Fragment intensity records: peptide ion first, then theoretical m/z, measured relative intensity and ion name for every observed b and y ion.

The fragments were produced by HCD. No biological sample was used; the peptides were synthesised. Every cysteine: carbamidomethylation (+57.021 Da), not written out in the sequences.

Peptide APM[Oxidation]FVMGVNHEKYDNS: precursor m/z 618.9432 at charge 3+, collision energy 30
106.050	23	y1
169.097	100	b2
220.093	21	y2
316.133	10	b3
335.120	4	y3
446.693	17	y7(2+)
463.201	10	b4
498.183	6	y4
503.715	15	y8(2+)
550.754	4	b10(2+)
553.249	4	y9(2+)
562.269	25	b5
581.760	21	y10(2+)
615.276	8	b11(2+)
626.278	23	y5
647.280	46	y11(2+)
693.310	6	b6
696.814	31	y12(2+)
750.331	12	b7
755.321	23	y6
770.348	67	y13(2+)
818.368	17	b14(2+)
843.866	42	y14(2+)
849.400	6	b8
892.380	25	y7
1006.422	12	y8
1162.512	12	y10
1293.553	15	y11

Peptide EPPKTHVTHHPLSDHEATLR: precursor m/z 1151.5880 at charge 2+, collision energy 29
175.119	4	y1
389.251	3	y3
460.288	6	y4
589.330	3	y5
690.357	2	b6
726.389	38	y6
789.425	3	b7
841.416	2	y7
875.443	7	y15(2+)
890.473	3	b8
925.966	8	y16(2+)
928.448	4	y8
1027.532	6	b9
1038.540	27	y18(2+)
1041.532	2	y9
1087.067	100	y19(2+)
1138.585	40	y10
1164.591	13	b10
1275.644	18	y11
1412.703	6	y12
1513.751	12	y13
1576.787	7	b14
1612.819	3	y14
1749.878	2	y15

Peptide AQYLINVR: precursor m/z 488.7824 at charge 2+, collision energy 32
200.103	37	b2
363.166	5	b3
388.230	2	y3
501.314	26	y4
614.398	33	y5
777.462	100	y6